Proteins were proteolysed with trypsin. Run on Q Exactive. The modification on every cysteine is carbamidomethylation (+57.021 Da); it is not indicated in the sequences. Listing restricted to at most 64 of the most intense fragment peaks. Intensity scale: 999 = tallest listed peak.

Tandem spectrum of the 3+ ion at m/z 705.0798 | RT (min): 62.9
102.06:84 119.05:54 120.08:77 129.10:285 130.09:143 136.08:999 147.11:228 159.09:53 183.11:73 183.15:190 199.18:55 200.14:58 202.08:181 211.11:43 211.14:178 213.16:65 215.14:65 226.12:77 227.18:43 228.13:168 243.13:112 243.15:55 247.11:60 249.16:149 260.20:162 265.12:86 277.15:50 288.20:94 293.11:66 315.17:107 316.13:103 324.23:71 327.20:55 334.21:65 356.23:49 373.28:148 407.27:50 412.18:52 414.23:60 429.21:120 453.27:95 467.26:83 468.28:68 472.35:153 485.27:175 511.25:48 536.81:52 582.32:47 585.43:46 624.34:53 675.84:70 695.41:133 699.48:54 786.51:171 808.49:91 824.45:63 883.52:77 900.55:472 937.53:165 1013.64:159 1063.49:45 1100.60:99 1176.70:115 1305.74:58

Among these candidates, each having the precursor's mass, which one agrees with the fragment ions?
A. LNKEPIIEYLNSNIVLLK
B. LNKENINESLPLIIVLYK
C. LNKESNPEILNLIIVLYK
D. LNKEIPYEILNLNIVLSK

A, peptide LNKEPIIEYLNSNIVLLK.

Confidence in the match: 0.99
Peaks accounted for: 102.06 = imm E | 129.10 = y1-H2O | 130.09 = y1-NH3 | 136.08 = imm Y | 147.11 = y1 | 183.15 = int. PI-CO | 199.18 = int. II-CO | 200.14 = a2 | 202.08 = int. NS | 211.11 = b2-NH3 | 211.14 = int. PI | 213.16 = int. IV | 215.14 = int. IE-CO | 227.18 = int. II | 228.13 = b2 | 243.13 = int. IE | 243.15 = int. NK | 249.16 = int. YL-CO | 260.20 = y2 | 265.12 = int. EY-CO | 277.15 = int. YL | 293.11 = int. EY | 315.17 = int. LNS | 316.13 = int. NSN | 324.23 = int. PII | 327.20 = int. NIV | 356.23 = b3 | 373.28 = y3 | 414.23 = int. SNIV | 429.21 = int. LNSN | 453.27 = int. EPII | 467.26 = b4-H2O | 468.28 = int. KEPI | 472.35 = y4 | 485.27 = b4 | 582.32 = b5 | 585.43 = y5 | 695.41 = b6 | 699.48 = y6 | 786.51 = y7 | 808.49 = b7 | 883.52 = y8-NH3 | 900.55 = y8 | 937.53 = b8 | 1013.64 = y9 | 1100.60 = b9 | 1176.70 = y10 | 1305.74 = y11